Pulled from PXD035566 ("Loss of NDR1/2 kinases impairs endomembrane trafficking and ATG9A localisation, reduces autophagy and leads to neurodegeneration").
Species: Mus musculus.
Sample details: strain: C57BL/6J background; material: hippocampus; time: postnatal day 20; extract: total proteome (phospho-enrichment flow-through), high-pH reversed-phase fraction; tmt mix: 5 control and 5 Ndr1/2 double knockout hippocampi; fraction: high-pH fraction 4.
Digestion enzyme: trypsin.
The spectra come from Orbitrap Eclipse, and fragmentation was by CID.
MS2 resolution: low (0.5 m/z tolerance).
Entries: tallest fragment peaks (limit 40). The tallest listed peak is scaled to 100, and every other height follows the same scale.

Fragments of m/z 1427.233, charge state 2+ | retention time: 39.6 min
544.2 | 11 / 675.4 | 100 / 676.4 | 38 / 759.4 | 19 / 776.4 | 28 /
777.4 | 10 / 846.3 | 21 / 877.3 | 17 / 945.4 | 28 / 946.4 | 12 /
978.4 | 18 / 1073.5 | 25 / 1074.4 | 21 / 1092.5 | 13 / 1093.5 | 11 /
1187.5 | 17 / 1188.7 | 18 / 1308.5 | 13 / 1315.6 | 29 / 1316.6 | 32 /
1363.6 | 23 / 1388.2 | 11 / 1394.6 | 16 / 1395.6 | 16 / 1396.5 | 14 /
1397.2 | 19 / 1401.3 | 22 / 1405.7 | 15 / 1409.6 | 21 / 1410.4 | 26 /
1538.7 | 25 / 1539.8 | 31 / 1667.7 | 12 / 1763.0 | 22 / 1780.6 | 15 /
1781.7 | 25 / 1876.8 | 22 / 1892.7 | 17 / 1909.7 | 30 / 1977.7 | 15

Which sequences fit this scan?
[+229.1629]-SVQTNSVQNQGSSSQNTTTPTTK[+229.1629] [high]

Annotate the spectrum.
m/z 675.4: y4
m/z 676.4: y4 M+1
m/z 1315.6: b10
m/z 945.4: b7
m/z 776.4: y5
m/z 1538.7: y13
m/z 1073.5: b8
m/z 846.3: b6
m/z 1074.4: b8 M+1
m/z 759.4: b5
m/z 978.4: y7
m/z 1187.5: b9
m/z 877.3: y6
m/z 1395.6: y11 M+1
m/z 1394.6: y11
m/z 1092.5: y8
m/z 946.4: b7 M+1
m/z 1093.5: y8 M+1
m/z 544.2: b3
m/z 777.4: y5 M+1

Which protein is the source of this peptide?
Inverted formin-2 (Inf2, Q0GNC1), residues 359 to 381.

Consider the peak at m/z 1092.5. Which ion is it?
For m/z 1092.5, the assignment is y8: the last 8 residues (NTTTPTTK), charge 1+.

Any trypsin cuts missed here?
No missed cleavages.